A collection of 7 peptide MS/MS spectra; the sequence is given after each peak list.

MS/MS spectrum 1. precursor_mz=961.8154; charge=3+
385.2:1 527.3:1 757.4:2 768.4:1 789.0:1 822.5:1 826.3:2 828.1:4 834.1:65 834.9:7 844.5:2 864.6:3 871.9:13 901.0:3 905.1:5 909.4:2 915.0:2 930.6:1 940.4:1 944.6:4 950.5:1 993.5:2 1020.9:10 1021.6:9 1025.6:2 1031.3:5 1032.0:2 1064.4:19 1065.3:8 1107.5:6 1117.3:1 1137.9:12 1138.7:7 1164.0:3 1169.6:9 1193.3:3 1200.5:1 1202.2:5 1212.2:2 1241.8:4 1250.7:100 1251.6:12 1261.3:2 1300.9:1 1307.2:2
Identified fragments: 1020.9 [y18 2+]; 1064.4 [y19 2+]; 1137.9 [y20 2+]; 871.9 [y23 3+]; 757.4 [b7]; 844.5 [b8]; 1169.6 [b11]; 834.1 [b15-H2O 2+ or y22 3+]
Candidate peptides: {"AAELPQFSPDIC[+57.0215]IIESTSGVQLHQSR": 0.90}

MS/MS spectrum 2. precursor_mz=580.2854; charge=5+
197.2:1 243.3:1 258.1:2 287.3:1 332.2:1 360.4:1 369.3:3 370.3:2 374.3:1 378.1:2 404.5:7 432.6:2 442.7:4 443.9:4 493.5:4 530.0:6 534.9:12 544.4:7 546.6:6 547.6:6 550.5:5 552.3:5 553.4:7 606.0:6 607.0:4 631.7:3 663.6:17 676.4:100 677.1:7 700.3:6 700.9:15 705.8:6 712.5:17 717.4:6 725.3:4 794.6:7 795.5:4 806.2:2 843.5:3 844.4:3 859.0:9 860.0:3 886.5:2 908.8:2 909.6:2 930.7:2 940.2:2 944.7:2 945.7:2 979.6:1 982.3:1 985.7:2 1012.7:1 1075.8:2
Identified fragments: 369.3 [y3]; 553.4 [y5]; 663.6 [y12 2+]; 794.6 [y14 2+]; 859.0 [y15 2+]
Candidate peptides: {"VPPRPPGYAFVEFDDARDAEDAIHGR": 0.99}

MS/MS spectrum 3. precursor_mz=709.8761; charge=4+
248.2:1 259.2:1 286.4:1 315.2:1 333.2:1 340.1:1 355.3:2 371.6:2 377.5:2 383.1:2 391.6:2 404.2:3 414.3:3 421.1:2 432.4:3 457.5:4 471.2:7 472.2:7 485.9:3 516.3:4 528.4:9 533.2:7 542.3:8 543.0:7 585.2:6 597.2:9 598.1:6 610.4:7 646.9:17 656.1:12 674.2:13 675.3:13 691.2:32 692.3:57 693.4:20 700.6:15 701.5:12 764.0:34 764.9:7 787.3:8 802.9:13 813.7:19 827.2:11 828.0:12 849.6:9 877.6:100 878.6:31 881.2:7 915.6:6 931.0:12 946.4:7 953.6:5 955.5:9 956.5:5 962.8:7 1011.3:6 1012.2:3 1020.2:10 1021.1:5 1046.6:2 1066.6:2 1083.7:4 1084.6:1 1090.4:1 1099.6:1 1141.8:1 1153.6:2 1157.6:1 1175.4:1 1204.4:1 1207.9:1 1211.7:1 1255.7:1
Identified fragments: 432.4 [y4]; 787.3 [y8]; 915.6 [y9]; 764.0 [y14 2+]; 877.6 [y17 2+]; 962.8 [y19 2+]; 1020.2 [y20 2+]; 471.2 [b5]; 457.5 [b9 2+]; 485.9 [b10 2+]; 1083.7 [b11]; 542.3 [b11 2+]; 656.1 [b14 2+]; 1153.6 [b23 2+]; 1066.6 [b11-NH3]; 646.9 [y12 2+ or b14-H2O 2+]; 813.7 [y15 2+ or b17-H2O 2+]; 1084.6 [b11 isotope]
Candidate peptides: {"KVSVGQAQDGIGAVSFVYDKAGQVVEGK": 0.99}

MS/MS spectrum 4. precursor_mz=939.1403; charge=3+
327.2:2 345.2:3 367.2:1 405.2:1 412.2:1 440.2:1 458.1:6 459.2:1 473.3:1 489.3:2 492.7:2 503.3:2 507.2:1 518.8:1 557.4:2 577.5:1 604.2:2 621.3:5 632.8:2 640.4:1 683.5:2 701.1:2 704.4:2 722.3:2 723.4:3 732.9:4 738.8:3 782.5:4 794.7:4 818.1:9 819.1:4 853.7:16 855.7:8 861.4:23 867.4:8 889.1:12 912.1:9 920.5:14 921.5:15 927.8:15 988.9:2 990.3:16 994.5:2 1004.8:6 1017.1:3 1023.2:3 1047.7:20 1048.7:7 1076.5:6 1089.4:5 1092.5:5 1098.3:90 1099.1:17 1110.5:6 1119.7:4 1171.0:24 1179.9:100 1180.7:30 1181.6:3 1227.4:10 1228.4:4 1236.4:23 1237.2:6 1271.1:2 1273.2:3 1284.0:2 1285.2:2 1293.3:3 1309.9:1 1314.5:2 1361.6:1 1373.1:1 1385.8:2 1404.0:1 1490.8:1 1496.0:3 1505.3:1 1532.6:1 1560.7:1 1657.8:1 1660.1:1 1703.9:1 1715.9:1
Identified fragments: 732.9 [y12 2+]; 818.1 [y14 2+]; 853.7 [y15 2+]; 889.1 [y16 2+]; 990.3 [y18 2+]; 1047.7 [y19 2+]; 1098.3 [y20 2+]; 1179.9 [y21 2+]; 1236.4 [y22 2+]; 867.4 [y23 3+]; 345.2 [b3]; 458.1 [b4]; 621.3 [b5]; 722.3 [b6]; 1110.5 [b10]; 1227.4 [y22-H2O 2+]; 327.2 [b3-H2O]; 604.2 [b5-NH3]; 920.5 [b8-H2O]; 921.5 [b8-NH3]; 1092.5 [b10-H2O]; 1171.0 [y21-H2O 2+ or y21-NH3 2+]; 459.2 [b4 isotope]
Candidate peptides: {"DTQLYTDTTAAGISLLFAPRPFNM[+15.9949]R": 0.90}

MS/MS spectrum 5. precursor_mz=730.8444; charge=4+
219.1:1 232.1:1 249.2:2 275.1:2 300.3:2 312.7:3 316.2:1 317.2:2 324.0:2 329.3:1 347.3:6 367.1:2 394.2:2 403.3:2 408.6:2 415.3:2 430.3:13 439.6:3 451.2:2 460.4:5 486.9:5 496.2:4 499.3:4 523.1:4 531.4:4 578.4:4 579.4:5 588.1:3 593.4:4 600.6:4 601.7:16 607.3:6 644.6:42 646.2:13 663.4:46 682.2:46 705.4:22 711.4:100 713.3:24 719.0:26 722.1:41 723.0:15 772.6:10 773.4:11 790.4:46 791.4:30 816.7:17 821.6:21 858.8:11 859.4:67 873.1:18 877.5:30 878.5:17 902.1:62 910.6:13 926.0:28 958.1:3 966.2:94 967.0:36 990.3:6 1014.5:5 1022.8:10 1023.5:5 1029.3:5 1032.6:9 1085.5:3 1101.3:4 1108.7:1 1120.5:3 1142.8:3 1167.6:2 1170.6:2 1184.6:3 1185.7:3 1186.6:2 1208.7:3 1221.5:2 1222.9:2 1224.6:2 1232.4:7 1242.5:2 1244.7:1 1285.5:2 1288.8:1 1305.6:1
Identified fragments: 347.3 [y3]; 460.4 [y4]; 646.2 [y6]; 790.4 [y8]; 877.5 [y9]; 816.7 [b15 2+]; 873.1 [b16 2+]; 966.2 [b18 2+]; 644.6 [b18 3+]; 1022.8 [b19 2+]; 682.2 [b19 3+]; 711.4 [b20 3+]; 858.8 [b25 3+]; 773.4 [y8-NH3]; 1184.6 [b11-H2O]; 1085.5 [b21-H2O 2+]; 601.7 [b17 3+ or b11 2+]; 791.4 [y8 isotope]; 878.5 [y9 isotope]; 1185.7 [b11-H2O isotope]
Candidate peptides: {"AQNPHVESSHDESVNIGELSGSDALEAK": 0.99}

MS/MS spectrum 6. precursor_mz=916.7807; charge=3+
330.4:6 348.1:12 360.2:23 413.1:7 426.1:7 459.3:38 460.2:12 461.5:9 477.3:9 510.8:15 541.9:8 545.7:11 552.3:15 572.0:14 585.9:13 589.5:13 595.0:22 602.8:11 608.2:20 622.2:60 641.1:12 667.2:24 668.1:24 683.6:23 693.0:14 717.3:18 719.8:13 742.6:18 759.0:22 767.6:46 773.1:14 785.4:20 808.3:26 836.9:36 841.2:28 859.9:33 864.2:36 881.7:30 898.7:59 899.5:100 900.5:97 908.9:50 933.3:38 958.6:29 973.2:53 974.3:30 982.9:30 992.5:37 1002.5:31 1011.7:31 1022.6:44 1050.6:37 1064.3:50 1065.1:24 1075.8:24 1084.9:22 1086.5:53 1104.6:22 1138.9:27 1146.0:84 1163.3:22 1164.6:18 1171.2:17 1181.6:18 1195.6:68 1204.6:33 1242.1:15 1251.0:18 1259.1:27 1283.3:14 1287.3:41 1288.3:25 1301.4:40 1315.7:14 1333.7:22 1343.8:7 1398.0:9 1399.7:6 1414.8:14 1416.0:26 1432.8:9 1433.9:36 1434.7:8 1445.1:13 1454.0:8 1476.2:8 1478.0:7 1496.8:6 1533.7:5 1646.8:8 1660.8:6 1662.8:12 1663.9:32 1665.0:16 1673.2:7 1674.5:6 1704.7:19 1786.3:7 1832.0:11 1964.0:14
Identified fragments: 360.2 [y3]; 459.3 [y4]; 622.2 [y5]; 785.4 [y6]; 900.5 [y7]; 1086.5 [y9]; 773.1 [y13 2+]; 348.1 [b3]; 552.3 [b10 2+]; 1204.6 [b11]; 1333.7 [b12]; 667.2 [b12 2+]; 1432.8 [b13]; 717.3 [b13 2+]; 1533.7 [b14]; 767.6 [b14 2+]; 1662.8 [b15]; 1964.0 [b18]; 982.9 [b18 2+]; 1064.3 [b19 2+]; 1146.0 [b20 2+]; 1259.1 [b22 2+]; 1287.3 [b23 2+]; 1414.8 [b13-H2O]; 460.2 [y4 isotope]
Candidate peptides: {"TM[+15.9949]VLETADLLTEVTESVDYYVQGR": 0.99}

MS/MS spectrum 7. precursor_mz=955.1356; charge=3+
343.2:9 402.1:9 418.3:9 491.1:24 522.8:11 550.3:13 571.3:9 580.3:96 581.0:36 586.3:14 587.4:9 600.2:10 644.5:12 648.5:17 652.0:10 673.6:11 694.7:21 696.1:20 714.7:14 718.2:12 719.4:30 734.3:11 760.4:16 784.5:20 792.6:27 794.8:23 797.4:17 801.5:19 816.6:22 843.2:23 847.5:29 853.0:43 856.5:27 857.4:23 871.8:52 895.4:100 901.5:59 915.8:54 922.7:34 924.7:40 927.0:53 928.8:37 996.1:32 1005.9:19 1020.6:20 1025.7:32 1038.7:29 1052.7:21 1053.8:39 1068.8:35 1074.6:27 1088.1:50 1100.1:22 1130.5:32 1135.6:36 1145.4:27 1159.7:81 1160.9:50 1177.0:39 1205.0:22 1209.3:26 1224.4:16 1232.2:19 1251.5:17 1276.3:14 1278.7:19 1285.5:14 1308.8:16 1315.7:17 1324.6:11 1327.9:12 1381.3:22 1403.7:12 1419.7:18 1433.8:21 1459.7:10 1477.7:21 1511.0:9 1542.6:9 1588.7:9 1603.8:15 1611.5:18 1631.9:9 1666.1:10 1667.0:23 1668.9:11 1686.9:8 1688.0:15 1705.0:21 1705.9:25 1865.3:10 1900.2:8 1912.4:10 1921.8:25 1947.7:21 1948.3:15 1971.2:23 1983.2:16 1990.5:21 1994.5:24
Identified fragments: 719.4 [y6]; 847.5 [y7]; 1159.7 [y10]; 580.3 [y10 2+]; 694.7 [y12 2+]; 1588.7 [y14]; 895.4 [y17 2+]; 1324.6 [y25 2+]; 644.5 [b6]; 1074.6 [b10]; 1705.0 [b17]; 853.0 [b17 2+]; 901.5 [b18 2+]; 1130.5 [b22 2+]; 1251.5 [b24 2+]; 856.5 [b8-H2O]; 1686.9 [b17-H2O]; 1160.9 [y10 isotope]; 1705.9 [b17 isotope]
Candidate peptides: {"SQITLTTESLGSGNSDIPSQQDLQTSR": 0.90}

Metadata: The sample comes from Arabidopsis thaliana. Digestion enzyme: trypsin. For these measurements the instrument was LTQ Orbitrap Velos. MS2 resolution: low (0.5 m/z tolerance).